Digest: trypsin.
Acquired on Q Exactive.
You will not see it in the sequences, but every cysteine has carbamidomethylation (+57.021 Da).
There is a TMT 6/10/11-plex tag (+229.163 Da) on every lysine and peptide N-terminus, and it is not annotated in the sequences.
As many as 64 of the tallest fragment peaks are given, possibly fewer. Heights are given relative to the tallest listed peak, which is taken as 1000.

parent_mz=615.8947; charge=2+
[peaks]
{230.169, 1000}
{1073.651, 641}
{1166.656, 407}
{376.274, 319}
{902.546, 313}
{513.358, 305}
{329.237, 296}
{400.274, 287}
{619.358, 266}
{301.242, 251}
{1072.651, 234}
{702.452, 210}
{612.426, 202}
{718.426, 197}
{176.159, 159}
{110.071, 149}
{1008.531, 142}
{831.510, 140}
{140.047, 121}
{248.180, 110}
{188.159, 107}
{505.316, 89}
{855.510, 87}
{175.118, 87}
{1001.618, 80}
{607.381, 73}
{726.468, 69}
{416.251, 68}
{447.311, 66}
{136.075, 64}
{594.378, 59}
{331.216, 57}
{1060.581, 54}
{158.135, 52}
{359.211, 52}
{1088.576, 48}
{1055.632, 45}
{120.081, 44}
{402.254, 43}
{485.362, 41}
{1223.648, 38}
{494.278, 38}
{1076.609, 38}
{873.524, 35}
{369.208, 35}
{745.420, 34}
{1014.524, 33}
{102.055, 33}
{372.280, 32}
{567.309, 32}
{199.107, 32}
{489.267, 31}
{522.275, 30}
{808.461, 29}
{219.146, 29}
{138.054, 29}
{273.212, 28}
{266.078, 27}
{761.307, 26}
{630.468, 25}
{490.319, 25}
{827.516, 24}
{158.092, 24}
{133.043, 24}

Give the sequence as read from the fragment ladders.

The 2+ precursor ion, m/z 615.8947, has neutral mass 1229.775 Da.

From the C-terminus, the y series, with water plus one proton (19.018) as its origin:
y1 376.274: +357.256 = K(+229.16)
y2 505.316: +129.042 = E
y3 619.358: +114.042 = N
y4 718.426: +99.068 = V
y5 831.510: +113.084 = L/I
y6 902.546: +71.036 = A
MH+ - last y ion: 328.24 = V with the terminal +229.16

b series, reading in from the N-terminus, initial value a proton (1.007):
b1 329.237: +328.230 = V with the terminal +229.16
b2 400.274: +71.037 = A
b3 513.358: +113.084 = L/I
b4 612.426: +99.068 = V
b5 726.468: +114.042 = N
b6 855.510: +129.042 = E
(MH+ - H2O) less the final b ion: 357.26 = K(+229.16)

The matched peptide reads VALVNEK and has a calculated mass of 1229.775 Da. Caveat: nothing in these steps tells L from I.

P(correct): 99%
Ion assignments:
| m/z | ion |
|---|---|
| 230.169 | whole tag |
| 376.274 | y1 |
| 902.546 | y6 |
| 513.358 | b3 |
| 329.237 | b1 |
| 400.274 | b2 |
| 619.358 | y3 |
| 301.242 | a1 |
| 612.426 | b4 |
| 718.426 | y4 |
| 831.510 | y5 |
| 505.316 | y2 |
| 855.510 | b6 |
| 607.381 | precursor-NH3^2+ |
| 726.468 | b5 |
| 485.362 | a3 |
| 102.055 | immonium E |
| 372.280 | a2 |
| 827.516 | a6 |